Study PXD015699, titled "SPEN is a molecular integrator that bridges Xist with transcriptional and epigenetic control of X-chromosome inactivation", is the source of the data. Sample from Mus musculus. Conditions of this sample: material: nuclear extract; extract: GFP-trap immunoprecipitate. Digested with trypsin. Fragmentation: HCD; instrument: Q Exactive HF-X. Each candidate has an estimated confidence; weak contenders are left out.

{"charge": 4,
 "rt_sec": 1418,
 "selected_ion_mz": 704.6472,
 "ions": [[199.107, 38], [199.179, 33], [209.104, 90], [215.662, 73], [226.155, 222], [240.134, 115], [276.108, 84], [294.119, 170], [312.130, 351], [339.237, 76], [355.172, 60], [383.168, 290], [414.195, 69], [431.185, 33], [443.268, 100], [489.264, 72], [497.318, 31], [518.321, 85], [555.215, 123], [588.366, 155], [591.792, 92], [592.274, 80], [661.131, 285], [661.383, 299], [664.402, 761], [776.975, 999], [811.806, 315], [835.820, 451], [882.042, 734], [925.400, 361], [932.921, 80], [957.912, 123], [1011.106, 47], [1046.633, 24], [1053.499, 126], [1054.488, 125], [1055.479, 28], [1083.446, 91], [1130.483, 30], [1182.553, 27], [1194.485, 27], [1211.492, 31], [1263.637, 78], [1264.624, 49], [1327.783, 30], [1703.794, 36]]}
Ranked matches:
#1 SSHAGDVAAEKPIPKPPPAKPSRPRPK - 90%
Theoretical neutral mass: 2814.5617 Da
Precursor error: -0.7 ppm
Explained intensity: 76%
Backbone bonds with an ion: 9 of 26
Taxon: Mus musculus
Residues whose order the peaks leave open: G5-D6, V7-E10, P12-I13, P14-K15, P16-R23, P24-K27
Fragment matches: int(HA) at 209.10, y2-H2O+ at 226.16, b3-H2O+ at 294.12, b3+ at 312.13, int(KPI) at 339.24, a4+ at 355.17, b4+ at 383.17, y12+++ at 443.27, y4+ at 497.32, y14+++ at 518.32, b6+ at 555.22, y16+++ at 588.37, y25++++ at 661.13, y25++++ M+1 at 661.38, y12++ at 664.40, y14++ at 776.98, y23+++ at 811.81, y16++ at 882.04, b10+ at 925.40, b11+ at 1053.50, b13+ at 1263.64, y12+ at 1327.78